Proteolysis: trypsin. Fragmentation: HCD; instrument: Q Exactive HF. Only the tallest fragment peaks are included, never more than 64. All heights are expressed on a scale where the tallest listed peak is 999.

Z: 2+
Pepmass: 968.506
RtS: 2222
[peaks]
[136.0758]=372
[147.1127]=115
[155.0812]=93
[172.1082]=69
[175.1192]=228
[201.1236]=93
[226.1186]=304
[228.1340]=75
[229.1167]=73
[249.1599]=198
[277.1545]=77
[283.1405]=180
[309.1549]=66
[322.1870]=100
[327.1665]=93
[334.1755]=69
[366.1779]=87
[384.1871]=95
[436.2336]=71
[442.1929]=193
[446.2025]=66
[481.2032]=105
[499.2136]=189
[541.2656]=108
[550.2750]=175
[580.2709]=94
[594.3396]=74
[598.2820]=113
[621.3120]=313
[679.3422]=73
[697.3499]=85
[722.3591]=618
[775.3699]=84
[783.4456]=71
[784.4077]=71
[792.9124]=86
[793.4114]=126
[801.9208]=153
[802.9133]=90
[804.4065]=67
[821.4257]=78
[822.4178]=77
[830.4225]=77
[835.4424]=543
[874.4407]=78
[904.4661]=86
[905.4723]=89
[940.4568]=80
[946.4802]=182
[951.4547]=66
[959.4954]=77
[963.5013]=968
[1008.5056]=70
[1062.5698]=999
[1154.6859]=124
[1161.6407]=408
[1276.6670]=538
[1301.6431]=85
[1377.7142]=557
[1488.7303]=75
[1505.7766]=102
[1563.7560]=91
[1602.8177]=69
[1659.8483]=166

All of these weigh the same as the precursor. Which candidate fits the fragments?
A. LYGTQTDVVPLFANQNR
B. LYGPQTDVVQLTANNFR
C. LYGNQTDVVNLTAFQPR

B
Totals of matched b and y ions: 8 for A, 21 for B and 7 for C.

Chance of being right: 99%
Matched peaks:
* 136.0758 = Imm-Y
* 155.0812 = GP internal
* 175.1192 = y1
* 226.1186 = PQ internal
* 228.1340 = VQ internal
* 249.1599 = a2
* 277.1545 = b2
* 283.1405 = GPQ internal
* 309.1549 = PQT-18 internal
* 322.1870 = y2
* 327.1665 = PQT internal
* 334.1755 = b3
* 384.1871 = GPQT internal
* 436.2336 = y3
* 442.1929 = PQTD internal
* 446.2025 = YGPQ internal
* 541.2656 = PQTDV internal
* 550.2750 = y4
* 621.3120 = y5
* 722.3591 = y6
* 775.3699 = b7
* 792.9124 = y14-18^2
* 793.4114 = y14-17^2
* 801.9208 = y14^2
* 821.4257 = y15-18^2
* 830.4225 = y15^2
* 835.4424 = y7
* 874.4407 = b8
* 946.4802 = y8-17
* 959.4954 = p-18^2
* 963.5013 = y8
* 1062.5698 = y9
* 1161.6407 = y10
* 1276.6670 = y11
* 1377.7142 = y12
* 1488.7303 = y13-17
* 1505.7766 = y13
* 1602.8177 = y14
* 1659.8483 = y15